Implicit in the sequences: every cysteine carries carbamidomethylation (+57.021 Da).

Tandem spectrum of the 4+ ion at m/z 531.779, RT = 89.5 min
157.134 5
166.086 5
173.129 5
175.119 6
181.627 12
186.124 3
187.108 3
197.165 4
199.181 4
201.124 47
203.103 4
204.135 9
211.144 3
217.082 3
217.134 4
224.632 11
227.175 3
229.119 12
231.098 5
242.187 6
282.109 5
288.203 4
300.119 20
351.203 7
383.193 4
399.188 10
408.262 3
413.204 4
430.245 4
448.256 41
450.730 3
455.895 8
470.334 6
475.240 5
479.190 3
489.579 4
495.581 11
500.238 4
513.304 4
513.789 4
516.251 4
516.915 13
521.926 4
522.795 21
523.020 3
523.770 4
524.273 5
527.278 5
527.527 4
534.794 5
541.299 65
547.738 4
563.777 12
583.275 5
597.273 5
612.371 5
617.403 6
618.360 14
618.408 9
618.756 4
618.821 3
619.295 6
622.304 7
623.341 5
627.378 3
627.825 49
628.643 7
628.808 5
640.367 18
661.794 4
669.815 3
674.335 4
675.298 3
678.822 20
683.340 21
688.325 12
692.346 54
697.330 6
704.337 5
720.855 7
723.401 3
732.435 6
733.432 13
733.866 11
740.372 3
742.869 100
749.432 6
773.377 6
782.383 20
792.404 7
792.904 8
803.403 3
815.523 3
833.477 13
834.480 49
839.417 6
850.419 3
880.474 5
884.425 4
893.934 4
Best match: KLPSDVTEGEVISLGLPFGK + a calcium ion in place of two protons (+37.947 Da) (site open)
Confidence in the match: 90%
Measured neutral mass: 2123.087 Da
Peaks accounted for: [(742.869, "y14++"), (541.299, "b5+"), (692.346, "y13++"), (627.825, "y12++"), (201.124, "int. VT"), (448.256, "y4+"), (683.340, "y13-H2O++"), (300.119, "int. PSD"), (782.383, "b15++"), (640.367, "b6+"), (618.360, "y6+"), (688.325, "b13-H2O++"), (224.632, "y4++"), (733.866, "y14-H2O++"), (399.188, "int. PSDV"), (204.135, "y2+"), (792.904, "y15++ 13C"), (792.404, "y15++"), (351.203, "y3+"), (697.330, "b13++"), (773.377, "b15-H2O++"), (242.187, "b2+"), (282.109, "int. PSD-H2O"), (623.341, "b6-NH3+"), (524.273, "b5-NH3+"), (597.273, "b11++"), (527.278, "precursor-H2O++++"), (173.129, "int. VT-CO"), (612.371, "a6+"), (231.098, "int. TE"), (527.527, "precursor-NH3++++"), (884.425, "y17-H2O++"), (500.238, "int. PSDVT"), (547.738, "b10++"), (413.204, "int. LPSD"), (203.103, "int. TE-CO"), (430.245, "y4-H2O+"), (513.304, "a5+"), (408.262, "b4-H2O+"), (211.144, "int. LP"), (187.108, "y2-NH3+"), (723.401, "b7-H2O+"), (618.821, "y12-H2O++"), (186.124, "y2-H2O+")]

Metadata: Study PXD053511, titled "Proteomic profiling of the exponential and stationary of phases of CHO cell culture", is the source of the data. Derived from Cricetulus griseus. Recorded for this sample: strain: CHO-K1GS (non-antibody producing); material: cell pellet; medium: CD FortiCHO with 4 mM L-glutamine; treatment: cycloheximide before harvest; dose: 100 µg/ml for 5 min; time: 96 h (exponential phase). The protein sample was treated with trypsin for digestion. MS2 spectra: HCD, acquired on Orbitrap Eclipse.